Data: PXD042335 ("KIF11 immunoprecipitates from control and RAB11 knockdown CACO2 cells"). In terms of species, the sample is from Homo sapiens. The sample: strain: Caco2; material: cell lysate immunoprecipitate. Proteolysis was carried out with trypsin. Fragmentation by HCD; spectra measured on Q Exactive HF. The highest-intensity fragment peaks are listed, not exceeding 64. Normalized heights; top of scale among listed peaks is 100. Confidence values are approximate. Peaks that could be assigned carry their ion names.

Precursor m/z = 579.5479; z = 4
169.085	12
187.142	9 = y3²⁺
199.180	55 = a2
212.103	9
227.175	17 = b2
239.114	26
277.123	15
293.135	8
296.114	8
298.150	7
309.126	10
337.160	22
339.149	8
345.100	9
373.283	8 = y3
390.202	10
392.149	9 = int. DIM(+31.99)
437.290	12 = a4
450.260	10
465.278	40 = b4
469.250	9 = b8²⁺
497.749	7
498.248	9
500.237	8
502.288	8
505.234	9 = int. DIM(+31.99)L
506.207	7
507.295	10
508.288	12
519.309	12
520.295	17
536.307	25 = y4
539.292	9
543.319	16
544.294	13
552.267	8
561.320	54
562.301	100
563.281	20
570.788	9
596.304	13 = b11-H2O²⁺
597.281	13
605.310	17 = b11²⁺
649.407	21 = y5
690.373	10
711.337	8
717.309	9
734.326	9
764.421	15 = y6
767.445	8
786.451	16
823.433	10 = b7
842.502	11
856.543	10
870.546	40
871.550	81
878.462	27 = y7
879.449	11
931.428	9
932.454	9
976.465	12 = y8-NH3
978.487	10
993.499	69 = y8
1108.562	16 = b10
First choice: IITHPNFNGNTLDNDIM(+31.99)LIK
How sure: 90%
PTMs: dioxidation on M17 | Elemental formula: C101H163N27O33S | Backbone bonds with an ion: 12 of 19 | Source protein: Trypsin (P00761) | Residues: 78-97 | Precursor neutral mass: 2314.162 Da | Stretches of unproven order: T3-H4, P5-F7, G9-N10, L18-K20